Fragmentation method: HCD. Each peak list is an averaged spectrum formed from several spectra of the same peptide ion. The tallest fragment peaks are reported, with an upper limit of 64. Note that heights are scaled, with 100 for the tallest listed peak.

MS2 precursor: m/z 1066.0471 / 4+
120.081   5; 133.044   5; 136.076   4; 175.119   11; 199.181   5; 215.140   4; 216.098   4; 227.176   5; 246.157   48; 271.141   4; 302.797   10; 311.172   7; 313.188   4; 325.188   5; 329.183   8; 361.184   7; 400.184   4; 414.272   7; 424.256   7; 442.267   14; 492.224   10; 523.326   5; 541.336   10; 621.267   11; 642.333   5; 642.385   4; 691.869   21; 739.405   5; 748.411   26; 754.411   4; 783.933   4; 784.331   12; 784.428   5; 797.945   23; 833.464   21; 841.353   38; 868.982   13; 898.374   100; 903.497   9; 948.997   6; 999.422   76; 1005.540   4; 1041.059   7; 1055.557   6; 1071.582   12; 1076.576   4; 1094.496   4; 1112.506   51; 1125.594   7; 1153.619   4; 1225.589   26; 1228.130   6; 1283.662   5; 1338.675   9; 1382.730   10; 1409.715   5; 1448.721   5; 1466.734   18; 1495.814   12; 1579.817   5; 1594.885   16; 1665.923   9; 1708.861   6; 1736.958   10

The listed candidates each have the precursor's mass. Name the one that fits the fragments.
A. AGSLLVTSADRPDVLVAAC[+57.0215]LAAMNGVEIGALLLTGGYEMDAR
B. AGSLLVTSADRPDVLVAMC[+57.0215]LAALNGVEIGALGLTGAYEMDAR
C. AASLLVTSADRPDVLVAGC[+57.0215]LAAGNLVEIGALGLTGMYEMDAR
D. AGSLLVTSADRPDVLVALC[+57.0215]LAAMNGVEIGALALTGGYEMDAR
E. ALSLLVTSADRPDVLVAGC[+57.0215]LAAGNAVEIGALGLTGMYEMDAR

Choice A (AGSLLVTSADRPDVLVAAC[+57.0215]LAAMNGVEIGALLLTGGYEMDAR). Match counts for b and y ions: 38 for A, 22 for B, 14 for C, 26 for D and 8 for E.

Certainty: 99%
Annotation:
175.12  y1
246.16  y2
361.18  y3
492.22  y4
621.27  y5
784.33  y6
841.35  y7
898.37  y8
999.42  y9
1112.51  y10
1225.59  y11
1338.68  y12
1409.72  y13
1466.73  y14
1579.82  y15
1708.86  y16
216.10  b3
329.18  b4
442.27  b5
541.34  b6
642.39  b7
1071.58  b11
1283.66  b13
642.33  b13 2+
1382.73  b14
691.87  b14 2+
1495.81  b15
748.41  b15 2+
1594.89  b16
797.95  b16 2+
1665.92  b17
833.46  b17 2+
1736.96  b18
868.98  b18 2+
949.00  b19 2+
1005.54  b20 2+
1041.06  b21 2+
1076.58  b22 2+
1094.50  y10-H2O
1448.72  y14-H2O
311.17  b4-H2O
424.26  b5-H2O
523.33  b6-H2O
739.41  b15-H2O 2+
414.27  a5
199.18  internal LL-CO
215.14  internal LT
227.18  internal LL
271.14  internal NGV
400.18  internal NGVE
133.04  imm(C(cam))
136.08  imm(Y)